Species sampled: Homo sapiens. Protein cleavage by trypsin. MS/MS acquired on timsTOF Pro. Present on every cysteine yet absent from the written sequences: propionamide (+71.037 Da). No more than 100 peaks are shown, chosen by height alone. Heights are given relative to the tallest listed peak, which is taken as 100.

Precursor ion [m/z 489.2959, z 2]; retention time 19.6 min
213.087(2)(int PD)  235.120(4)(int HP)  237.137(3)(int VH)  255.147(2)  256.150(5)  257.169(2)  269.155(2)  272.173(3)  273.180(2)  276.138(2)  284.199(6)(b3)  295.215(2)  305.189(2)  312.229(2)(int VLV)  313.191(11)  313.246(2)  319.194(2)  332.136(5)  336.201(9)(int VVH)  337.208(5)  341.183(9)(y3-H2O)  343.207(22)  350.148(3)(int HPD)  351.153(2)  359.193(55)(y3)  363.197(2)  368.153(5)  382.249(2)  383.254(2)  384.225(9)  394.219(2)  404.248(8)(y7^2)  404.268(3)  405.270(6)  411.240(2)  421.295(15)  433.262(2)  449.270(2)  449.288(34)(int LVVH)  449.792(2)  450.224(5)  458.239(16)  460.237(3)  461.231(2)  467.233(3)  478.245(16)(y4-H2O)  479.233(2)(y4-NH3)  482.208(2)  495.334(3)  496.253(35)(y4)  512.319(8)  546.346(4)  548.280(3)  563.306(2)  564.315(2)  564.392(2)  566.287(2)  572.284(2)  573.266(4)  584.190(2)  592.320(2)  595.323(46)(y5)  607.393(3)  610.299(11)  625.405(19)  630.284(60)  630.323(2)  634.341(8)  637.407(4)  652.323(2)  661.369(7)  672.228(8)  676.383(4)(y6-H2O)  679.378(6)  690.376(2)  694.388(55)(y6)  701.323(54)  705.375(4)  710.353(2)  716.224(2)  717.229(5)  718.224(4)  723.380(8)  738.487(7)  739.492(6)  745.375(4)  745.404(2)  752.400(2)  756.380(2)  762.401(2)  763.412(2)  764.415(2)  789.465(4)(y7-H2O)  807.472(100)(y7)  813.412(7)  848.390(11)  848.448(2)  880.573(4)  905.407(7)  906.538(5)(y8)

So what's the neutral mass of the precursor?
That works out to 976.577 Da: (m/z − 1.00728) × 2.

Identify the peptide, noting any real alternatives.
AVLVVHPDK, almost certain, 99%

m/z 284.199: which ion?
What appears at m/z 284.199 is b3, namely the first 3 residues (AVL), charge 1+.